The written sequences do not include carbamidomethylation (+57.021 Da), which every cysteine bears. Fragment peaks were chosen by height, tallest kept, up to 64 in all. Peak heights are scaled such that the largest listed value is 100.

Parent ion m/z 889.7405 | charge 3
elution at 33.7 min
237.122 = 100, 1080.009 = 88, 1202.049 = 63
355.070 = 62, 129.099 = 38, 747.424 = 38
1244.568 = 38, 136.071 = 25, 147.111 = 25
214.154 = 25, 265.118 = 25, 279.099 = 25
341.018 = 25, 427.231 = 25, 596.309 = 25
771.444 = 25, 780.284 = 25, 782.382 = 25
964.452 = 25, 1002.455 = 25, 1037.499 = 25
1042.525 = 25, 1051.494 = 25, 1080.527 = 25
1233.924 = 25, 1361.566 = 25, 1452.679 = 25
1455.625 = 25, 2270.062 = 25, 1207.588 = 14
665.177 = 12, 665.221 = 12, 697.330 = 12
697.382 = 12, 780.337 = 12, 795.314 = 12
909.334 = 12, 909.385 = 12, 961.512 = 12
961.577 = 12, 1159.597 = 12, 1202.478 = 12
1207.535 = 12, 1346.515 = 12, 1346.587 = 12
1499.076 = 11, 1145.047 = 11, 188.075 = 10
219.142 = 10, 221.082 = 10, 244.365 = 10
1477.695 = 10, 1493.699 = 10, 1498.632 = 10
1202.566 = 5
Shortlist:
1. TYDEGPEIYFAHSDFIWATNYK [90%]
Modifications: none; Molecular formula: C126H167N27O38; Monoisotopic mass: 2666.1965 Da; Precursor mass error: +1.2 ppm; Backbone bonds with an ion: 9 of 21
What each peak is:
147.111	y1
596.309	y5
782.382	y6
1042.525	y8
1244.568	y10
1452.679	y12
1051.494	y17^2
1080.009	y18^2
1202.049	y20^2
265.118	b2
2270.062	y19-18
237.122	a2

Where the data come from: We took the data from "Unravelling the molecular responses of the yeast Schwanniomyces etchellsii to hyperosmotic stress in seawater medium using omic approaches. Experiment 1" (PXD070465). The protein sample was treated with trypsin for digestion. Which instrument? TripleTOF 6600+.